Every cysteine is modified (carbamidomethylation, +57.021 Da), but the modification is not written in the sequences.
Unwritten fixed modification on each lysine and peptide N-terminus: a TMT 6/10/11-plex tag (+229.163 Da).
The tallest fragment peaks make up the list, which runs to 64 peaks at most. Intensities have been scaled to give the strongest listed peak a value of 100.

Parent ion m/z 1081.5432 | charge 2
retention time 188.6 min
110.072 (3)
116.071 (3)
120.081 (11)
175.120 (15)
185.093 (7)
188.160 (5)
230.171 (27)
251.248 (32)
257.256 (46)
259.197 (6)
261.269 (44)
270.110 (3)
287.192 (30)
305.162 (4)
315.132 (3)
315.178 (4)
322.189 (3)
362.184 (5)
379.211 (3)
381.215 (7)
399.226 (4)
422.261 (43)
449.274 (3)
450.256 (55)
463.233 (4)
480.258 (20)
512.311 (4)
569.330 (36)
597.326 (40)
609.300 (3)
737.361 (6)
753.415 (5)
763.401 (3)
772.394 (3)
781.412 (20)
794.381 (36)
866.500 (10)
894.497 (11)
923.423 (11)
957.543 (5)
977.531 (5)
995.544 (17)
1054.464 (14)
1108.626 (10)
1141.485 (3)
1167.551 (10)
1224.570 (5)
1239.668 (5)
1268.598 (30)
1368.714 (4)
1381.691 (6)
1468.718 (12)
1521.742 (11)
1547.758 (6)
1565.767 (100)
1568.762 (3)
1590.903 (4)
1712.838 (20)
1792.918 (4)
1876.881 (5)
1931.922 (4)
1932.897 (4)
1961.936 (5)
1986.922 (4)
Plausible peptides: {"GYFPSITLMEGGAETGFR": "99%"}
Molecular formula: C95[13C]4H149N22[15N]O29S
Mass error: +0.1 ppm
Bond coverage: 16 of 17
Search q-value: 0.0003
Protein match: Actin-modulator (MGAL_10B092197A, A0A8B6E885)
Residues: 140-157
Neutral mass: 2161.072 Da
Order not shown by the fragments: G12-A13
Peak assignments: 1565.767 (y15) | 450.256 (b2) | 422.261 (a2) | 597.326 (b3) | 569.330 (a3) | 794.381 (y8) | 1268.598 (y12) | 287.192 (b1) | 230.171 (intact tag) | 1712.838 (y16) | 781.412 (b5) | 480.258 (y4) | 995.544 (b7) | 175.120 (y1) | 1054.464 (y10) | 1468.718 (y14) | 894.497 (b6) | 120.081 (imm. F) | 923.423 (y9) | 1167.551 (y11) | 1108.626 (b8) | 866.500 (a6) | 185.093 (internal PS) | 1547.758 (y15-18) | 259.197 (a1) | 737.361 (y7) | 1381.691 (y13) | 1239.668 (b9) | 753.415 (a5) | 977.531 (b7-18) | 362.184 (y3-17) | 399.226 (internal PSIT) | 463.233 (y4-17) | 305.162 (y2-17) | 1368.714 (b10) | 512.311 (internal PSITL) | 379.211 (y3) | 315.132 (internal EGGA) | 763.401 (b5-18) | 609.300 (y5) | 322.189 (y2)

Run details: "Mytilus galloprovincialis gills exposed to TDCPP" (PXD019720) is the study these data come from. The specimen is from Mytilus galloprovincialis. Experimental condition: run type: fraction series; material: gills; mixed conditions: control, solvent control (acetone) and TDCPP 10 µg/L at 7 and 28 days; extract: high pH reversed-phase peptide fraction; fraction: fraction 6. Peptides were produced with trypsin as the protease. Acquisition instrument: LTQ Orbitrap Elite.